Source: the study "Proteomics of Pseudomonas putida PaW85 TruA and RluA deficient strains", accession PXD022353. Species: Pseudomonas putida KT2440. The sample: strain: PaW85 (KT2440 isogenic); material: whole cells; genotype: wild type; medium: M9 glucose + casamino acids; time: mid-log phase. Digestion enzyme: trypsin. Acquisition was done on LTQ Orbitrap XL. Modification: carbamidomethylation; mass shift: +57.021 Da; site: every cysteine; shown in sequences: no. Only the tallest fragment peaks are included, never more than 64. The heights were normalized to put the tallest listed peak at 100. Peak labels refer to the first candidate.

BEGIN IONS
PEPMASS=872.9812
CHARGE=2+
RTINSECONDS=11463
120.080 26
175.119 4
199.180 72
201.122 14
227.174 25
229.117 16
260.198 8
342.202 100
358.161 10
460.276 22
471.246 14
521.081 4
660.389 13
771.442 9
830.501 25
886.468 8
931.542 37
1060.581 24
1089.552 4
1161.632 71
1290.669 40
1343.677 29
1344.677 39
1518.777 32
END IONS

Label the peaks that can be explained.
y2 = 260.198, y4 = 460.276, y6 = 660.389, y8 = 830.501, y9 = 931.542, y10 = 1060.581, y11 = 1161.632, y12 = 1290.669, y14 = 1518.777, b2 = 227.174, b3 = 342.202, a2 = 199.180, TV internal = 201.122, ID internal = 229.117, DLE internal = 358.161, IDLE internal = 471.246

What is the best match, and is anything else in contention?
LIDLETETGLTVAEIK - very strong, 99%

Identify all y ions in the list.
y2, y4, y6, y8, y9, y10, y11, y12 and y14.

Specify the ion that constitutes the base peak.
The peak at m/z 342.202 belongs to b3, i.e. the first 3 residues (LID), charge 1+.

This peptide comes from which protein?
RNA polymerase sigma factor RpoD (rpoD, P52327), residues 345 to 360; it is shared, with other genes numbering 1.

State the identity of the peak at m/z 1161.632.
m/z 1161.632 = y11; the last 11 residues (TETGLTVAEIK), charge 1+.